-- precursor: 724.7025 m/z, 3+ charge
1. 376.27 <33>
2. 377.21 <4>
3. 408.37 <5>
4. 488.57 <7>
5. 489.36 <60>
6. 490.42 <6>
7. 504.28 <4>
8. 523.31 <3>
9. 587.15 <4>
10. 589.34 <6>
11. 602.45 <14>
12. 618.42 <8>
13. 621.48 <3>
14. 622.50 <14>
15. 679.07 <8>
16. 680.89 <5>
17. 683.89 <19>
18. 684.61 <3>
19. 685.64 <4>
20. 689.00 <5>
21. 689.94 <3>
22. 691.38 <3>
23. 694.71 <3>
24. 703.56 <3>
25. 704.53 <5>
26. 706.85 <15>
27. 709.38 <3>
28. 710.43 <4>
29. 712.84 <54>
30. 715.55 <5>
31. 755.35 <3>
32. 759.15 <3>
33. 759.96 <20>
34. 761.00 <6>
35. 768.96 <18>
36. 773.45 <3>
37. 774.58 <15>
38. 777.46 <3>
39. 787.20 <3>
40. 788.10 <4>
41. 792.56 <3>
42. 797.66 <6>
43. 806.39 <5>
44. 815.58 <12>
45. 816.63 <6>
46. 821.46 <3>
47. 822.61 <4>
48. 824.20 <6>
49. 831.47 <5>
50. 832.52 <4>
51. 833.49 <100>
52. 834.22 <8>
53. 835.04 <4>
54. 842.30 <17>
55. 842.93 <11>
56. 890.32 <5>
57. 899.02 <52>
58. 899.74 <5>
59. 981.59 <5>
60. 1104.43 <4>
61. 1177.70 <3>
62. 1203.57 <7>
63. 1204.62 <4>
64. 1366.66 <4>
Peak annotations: {"y1 +K(+229.16)": 376.27, "y2 +I": 489.36, "y3 +E": 618.42, "y5 +ST": 806.39, "b4": 504.28, "b7 +PMV": 831.47, "b10 +GSE": 1104.43, "b11 +V": 1203.57, "b11++": 602.45, "b12 +Y": 1366.66, "b12++": 683.89, "b15++ +STE": 842.30, "b16++ +I": 899.02, "b14-H2O++": 768.96, "b15-H2O++": 833.49, "y1 isotope": 377.21, "y2 isotope": 490.42, "b11 isotope": 1204.62}
Possible peptides:
1. VPFC(+57.02)PMVGSEVYSTEIK(+229.16), very strong
PTMs: carbamidomethylation on C4 and a TMT 6/10/11-plex tag on K17 | Calculated mass: 2171.0846 Da | Precursor error: +0.5 ppm | Bond coverage: 8 of 16 | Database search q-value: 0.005 | Source protein: RuvB-like 1 (RUVBL1, Q9Y265) | Position in protein: 91-107 | Taxon: Homo sapiens | Order not shown by the fragments: V1-C4, P5-V7, G8-E10, S13-T14

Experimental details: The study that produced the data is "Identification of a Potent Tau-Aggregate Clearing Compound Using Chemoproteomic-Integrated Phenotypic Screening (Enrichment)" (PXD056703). Sampled organism(s): Homo sapiens. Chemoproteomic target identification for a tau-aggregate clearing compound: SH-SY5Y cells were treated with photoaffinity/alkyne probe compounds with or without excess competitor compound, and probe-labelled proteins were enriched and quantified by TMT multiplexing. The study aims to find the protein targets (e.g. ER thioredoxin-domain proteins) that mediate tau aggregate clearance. Sample conditions: strain: SH-SY5Y; material: cell lysate; extract: streptavidin enrichment of probe-labelled proteins. Digestion was done with trypsin. Peptides were fragmented with CID and the spectra were recorded on Orbitrap Fusion Lumos. MS2 resolution: low (0.5 m/z tolerance).